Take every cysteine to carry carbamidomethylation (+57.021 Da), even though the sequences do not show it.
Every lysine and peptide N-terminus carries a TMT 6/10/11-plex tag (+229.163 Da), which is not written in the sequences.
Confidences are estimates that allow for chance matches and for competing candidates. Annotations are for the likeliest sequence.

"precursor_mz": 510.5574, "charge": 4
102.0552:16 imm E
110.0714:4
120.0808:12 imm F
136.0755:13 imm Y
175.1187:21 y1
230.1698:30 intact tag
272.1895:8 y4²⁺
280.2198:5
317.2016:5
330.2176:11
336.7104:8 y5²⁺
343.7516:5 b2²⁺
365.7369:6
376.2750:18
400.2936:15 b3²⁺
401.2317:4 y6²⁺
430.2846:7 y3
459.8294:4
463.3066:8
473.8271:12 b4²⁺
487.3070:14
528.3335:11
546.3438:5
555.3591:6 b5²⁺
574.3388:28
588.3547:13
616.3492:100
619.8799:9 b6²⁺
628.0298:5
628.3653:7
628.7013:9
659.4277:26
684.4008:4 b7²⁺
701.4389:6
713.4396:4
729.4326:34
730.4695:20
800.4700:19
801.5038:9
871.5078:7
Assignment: KVLFYEEELVRR, 99%
Elemental formula: C89[13C]8H157N21[15N]2O24
Monoisotopic mass: 2038.1981 Da
Precursor mass error: +1.2 ppm
Backbone bonds with an ion: 9 of 11
Source protein: Serine/threonine-protein kinase MRCK beta (Cdc42bpb, Q7TT50)
Protein positions: 693-704
Taxon: Mus musculus
Neutral mass: 2038.200 Da
Stretches of unproven order: K1-V2, V10-R11

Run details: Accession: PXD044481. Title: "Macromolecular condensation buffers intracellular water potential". Derived from Mus musculus. Sample conditions: material: primary lung fibroblasts; tmt channels: control, hypoosmotic, hyperosmotic, low temperature, high temperature (duplicates) mixed in one run. The peptides result from digestion with trypsin. Fragmentation by HCD; spectra measured on Q Exactive.